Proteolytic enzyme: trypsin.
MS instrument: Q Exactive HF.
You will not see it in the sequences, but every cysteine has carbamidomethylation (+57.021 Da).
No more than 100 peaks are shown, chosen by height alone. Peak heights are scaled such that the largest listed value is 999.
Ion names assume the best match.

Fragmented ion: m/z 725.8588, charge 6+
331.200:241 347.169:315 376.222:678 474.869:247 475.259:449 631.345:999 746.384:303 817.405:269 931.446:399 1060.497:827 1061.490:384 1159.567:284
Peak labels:
m/z 347.169: y3 +DGR
m/z 475.259: y4 +K
m/z 631.345: y6 +GV
m/z 746.384: y7 +D
m/z 817.405: y8 +A
m/z 931.446: y9 +N
m/z 1060.497: y10 +E
m/z 1159.567: y11 +V
m/z 376.222: b3 +VIY
ID: VIYPAGQKQEQLAVTNNDENSTYLIQSWVENADGVKDGR (prob. 60%); something unlisted (prob. 40%)